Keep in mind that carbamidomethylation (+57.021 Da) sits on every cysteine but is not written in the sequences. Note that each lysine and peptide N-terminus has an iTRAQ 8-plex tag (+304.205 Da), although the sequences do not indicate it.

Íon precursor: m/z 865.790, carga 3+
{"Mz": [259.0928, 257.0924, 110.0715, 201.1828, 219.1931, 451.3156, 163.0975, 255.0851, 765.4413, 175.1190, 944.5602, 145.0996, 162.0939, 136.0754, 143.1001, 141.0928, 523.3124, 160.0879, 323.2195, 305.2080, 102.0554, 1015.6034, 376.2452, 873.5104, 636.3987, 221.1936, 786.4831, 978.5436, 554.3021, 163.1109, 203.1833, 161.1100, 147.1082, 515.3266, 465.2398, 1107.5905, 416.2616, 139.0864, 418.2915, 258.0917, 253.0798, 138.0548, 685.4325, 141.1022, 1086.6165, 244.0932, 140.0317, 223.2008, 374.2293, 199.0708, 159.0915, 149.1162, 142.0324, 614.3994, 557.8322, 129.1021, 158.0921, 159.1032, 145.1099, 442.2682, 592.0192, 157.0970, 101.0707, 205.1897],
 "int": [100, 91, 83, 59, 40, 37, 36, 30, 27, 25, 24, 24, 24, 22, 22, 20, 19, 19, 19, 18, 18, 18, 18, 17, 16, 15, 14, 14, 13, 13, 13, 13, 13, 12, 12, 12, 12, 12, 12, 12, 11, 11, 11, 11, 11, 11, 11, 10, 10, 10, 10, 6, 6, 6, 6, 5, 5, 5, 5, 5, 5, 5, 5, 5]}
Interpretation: AFLEVNEEGSEAAASTAVVIAGR
Reliability: 0.99
PTMs: only the fixed ones | Molecular formula: C105[13C]7H183N30[15N]O39 | Theoretical neutral mass: 2594.3495 Da | Share of listed intensity explained: 23% | Bond coverage: 16 of 22 | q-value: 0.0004 | Source protein: Antithrombin-III (SERPINC1, P01008) | Organism: Homo sapiens | Neutral mass: 2594.348 Da | Order taken from the database: V5-N6, E8-E11, I20-G22
Marked peaks: 102.0554 = E immonium; 158.0921 = y1-NH3; 175.1190 = y1; 376.2452 = b1; 416.2616 = y4; 515.3266 = y5; 523.3124 = b2; 614.3994 = y6; 636.3987 = b3; 685.4325 = y7; 765.4413 = b4; 786.4831 = y8; 873.5104 = y9; 944.5602 = y10; 978.5436 = b6; 1015.6034 = y11; 1086.6165 = y12; 1107.5905 = b7

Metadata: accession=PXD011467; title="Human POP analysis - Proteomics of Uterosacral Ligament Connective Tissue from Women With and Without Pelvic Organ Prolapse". The sample material stems from Homo sapiens. The sample: material: uterosacral ligament connective tissue. Protein cleavage by trypsin. The peptides were measured on Q Exactive.